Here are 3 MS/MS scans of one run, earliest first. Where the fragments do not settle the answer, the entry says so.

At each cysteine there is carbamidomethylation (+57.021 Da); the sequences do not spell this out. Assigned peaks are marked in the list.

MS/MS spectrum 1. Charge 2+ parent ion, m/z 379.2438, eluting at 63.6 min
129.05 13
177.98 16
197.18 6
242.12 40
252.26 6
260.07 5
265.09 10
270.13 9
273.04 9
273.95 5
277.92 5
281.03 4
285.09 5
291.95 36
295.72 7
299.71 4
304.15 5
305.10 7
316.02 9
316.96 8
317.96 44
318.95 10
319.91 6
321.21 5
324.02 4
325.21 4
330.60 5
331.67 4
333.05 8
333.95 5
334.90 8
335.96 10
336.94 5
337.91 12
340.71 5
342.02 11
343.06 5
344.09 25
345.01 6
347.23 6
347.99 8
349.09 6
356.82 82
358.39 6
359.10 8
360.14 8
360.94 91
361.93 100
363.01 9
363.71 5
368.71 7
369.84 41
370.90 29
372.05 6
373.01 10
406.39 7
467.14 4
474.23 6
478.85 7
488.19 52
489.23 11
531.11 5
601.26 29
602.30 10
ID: no confident match

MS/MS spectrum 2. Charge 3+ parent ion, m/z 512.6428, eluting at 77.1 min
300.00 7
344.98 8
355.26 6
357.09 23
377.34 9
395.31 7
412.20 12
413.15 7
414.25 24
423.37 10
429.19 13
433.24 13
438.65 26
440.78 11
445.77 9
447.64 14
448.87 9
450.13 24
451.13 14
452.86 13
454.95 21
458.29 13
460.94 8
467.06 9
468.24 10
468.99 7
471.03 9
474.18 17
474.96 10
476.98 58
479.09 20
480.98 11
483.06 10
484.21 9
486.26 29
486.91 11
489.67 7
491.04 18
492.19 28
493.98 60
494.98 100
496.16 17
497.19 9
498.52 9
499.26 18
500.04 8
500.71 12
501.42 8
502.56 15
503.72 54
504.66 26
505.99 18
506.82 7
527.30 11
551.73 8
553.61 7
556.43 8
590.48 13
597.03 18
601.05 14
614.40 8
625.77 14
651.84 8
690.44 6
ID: none found

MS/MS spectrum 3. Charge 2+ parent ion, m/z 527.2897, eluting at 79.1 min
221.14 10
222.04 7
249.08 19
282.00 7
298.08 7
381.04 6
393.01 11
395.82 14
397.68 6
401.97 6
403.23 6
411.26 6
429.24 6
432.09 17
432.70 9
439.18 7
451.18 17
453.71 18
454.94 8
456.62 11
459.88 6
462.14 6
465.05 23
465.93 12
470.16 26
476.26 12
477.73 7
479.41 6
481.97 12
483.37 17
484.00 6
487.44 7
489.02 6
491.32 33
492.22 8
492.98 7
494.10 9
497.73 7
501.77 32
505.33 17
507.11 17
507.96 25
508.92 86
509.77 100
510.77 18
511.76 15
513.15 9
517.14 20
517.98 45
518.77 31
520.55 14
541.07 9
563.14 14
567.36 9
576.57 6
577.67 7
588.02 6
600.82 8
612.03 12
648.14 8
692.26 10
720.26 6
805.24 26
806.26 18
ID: no peptide assigned

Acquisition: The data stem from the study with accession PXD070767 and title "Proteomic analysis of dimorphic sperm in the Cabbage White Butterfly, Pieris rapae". Source species: Pieris rapae rapae. Recorded for this sample: health: wild-caught adult male. Enzymatic digestion was performed using trypsin. Fragmentation: CID; instrument: Orbitrap Fusion Lumos. Fragment masses are of low resolution, good to about 0.5 m/z.